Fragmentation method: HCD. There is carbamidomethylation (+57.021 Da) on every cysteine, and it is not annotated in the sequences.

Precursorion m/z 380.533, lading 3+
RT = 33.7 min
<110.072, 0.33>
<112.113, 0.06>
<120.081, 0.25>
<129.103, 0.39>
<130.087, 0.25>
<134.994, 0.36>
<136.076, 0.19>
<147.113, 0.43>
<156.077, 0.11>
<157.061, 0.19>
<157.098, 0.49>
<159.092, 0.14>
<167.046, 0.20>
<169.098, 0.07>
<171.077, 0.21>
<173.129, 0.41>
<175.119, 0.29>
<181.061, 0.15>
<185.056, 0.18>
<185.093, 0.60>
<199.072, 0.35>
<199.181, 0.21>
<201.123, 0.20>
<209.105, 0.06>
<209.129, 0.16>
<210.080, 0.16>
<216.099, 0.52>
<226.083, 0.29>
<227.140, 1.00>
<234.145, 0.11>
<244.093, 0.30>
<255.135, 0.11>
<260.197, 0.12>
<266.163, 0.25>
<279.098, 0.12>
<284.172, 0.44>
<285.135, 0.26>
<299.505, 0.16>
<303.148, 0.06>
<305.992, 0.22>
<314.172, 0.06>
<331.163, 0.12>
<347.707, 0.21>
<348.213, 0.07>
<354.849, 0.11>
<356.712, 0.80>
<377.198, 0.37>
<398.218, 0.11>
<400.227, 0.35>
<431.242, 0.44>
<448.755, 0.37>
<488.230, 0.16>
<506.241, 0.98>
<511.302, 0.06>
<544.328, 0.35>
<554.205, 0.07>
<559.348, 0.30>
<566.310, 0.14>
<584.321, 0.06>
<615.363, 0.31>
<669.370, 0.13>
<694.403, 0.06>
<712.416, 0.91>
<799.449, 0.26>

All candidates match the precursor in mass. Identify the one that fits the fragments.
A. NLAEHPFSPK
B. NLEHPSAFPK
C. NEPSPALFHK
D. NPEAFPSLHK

Option C. The b and y ion matches total 1 for A, 1 for B, 11 for C and 4 for D.

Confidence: confident
Peak labels:
147.113,y1
284.172,y2
431.242,y3
544.328,y4
615.363,y5
712.416,y6
356.712,y6²⁺
799.449,y7
400.227,y7²⁺
448.755,y8²⁺
299.505,y8³⁺
244.093,b2
129.103,y1-H2O
130.087,y1-NH3
266.163,y2-H2O
226.083,b2-H2O
216.099,a2
398.218,LFH internal
566.310,PALFH internal
110.072,immonium H
120.081,immonium F